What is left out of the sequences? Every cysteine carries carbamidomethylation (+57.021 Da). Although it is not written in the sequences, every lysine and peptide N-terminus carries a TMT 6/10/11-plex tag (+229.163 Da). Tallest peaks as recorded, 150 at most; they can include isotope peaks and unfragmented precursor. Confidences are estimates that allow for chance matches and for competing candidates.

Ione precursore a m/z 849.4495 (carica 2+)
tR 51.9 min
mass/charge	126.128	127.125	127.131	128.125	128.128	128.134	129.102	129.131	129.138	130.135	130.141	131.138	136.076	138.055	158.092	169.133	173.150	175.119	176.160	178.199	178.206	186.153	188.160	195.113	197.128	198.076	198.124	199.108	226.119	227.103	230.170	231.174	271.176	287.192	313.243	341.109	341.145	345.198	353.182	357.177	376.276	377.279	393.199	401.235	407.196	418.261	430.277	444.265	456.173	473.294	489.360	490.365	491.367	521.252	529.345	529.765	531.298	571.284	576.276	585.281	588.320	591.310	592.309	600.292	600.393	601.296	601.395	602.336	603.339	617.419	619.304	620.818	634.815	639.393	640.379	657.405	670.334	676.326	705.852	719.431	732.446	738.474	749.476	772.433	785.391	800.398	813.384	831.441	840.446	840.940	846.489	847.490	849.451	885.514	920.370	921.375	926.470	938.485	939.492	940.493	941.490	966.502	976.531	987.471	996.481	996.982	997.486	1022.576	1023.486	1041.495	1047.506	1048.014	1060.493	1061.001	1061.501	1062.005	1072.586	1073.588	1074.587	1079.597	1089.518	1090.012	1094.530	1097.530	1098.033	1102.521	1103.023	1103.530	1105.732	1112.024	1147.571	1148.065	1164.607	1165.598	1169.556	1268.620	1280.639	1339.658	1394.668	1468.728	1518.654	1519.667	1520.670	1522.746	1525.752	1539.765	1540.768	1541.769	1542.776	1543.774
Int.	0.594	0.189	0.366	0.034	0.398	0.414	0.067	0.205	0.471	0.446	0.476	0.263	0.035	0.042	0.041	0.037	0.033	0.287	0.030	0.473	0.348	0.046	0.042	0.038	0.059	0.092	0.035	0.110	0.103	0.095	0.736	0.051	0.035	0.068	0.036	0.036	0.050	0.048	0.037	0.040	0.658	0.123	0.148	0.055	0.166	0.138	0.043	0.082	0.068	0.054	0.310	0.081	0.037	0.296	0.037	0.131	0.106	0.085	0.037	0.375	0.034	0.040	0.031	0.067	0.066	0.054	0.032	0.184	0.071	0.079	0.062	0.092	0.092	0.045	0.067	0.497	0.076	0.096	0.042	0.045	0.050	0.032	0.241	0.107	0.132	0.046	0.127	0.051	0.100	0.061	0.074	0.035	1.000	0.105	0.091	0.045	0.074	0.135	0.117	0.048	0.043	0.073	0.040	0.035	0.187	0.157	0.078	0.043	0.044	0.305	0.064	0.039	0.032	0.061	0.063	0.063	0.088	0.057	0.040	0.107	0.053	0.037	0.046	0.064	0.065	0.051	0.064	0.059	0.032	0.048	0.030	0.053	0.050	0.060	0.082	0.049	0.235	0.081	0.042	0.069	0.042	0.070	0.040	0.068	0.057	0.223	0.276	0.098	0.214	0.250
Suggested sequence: GNW(diox)GHLDQVAALR
Confidence: probable
Elemental formula: C71[13C]4H117N22[15N]O22; Calculated monoisotopic mass: 1696.8848 Da; Precursor mass error: -0.2 ppm; Bond coverage: 12 of 12; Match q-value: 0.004; Precursor neutral mass: 1696.884 Da; Residues whose order the peaks leave open: none
Ion assignments: prec(2+) 849.451, intact tag 230.170, reporter ion 126.128, y(6) 657.405, reporter ion 130.141, reporter ion 129.138, reporter ion 130.135, reporter ion 128.134, reporter ion 128.128, b(8)(2+) 585.281, reporter ion 127.131, b(7) 1041.495, b(7)(2+) 521.252, y(1) 175.119, reporter ion 131.138, y(11)-NH3 1280.639, reporter ion 129.131, reporter ion 127.125, a(5) 785.391, b(5) 813.384, y(10) 1079.597, y(7) 772.433, y(10)-H2O(2+) 531.298, y(8) 885.514, prec-H2O(2+) 840.446, b(4) 676.326, b(9)(2+) 634.815, b(8) 1169.556, b(10) 1339.658, b(10)(2+) 670.334, b(6) 926.470, b(1) 287.192, y(6)-NH3 640.379, b(3) 619.304, b(2) 401.235, intact tag+i 231.174, b(9) 1268.620, b(7)-H2O 1023.486, y(4) 430.277, y(9) 1022.576, b(11)(2+) 705.852, y(1)-NH3 158.092, a(3) 591.310, LDQ internal 357.177, b(8)-H2O(2+) 576.276, y(5) 529.345, y(2)-NH3 271.176, reporter ion 128.125, a(3)+i 592.309

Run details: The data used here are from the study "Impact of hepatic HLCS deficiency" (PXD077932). The sample originates from Mus musculus. Recorded for this sample: run type: fraction series; material: liver; genotype: Hlcs floxed; time: 24 h fasted; tmt mix: eGFP-injected control and iCre-injected Hlcs liver knockout; fraction: 4. Digestion: trypsin. Mass spectrometer: Orbitrap Fusion Lumos. Fragmentation method: HCD.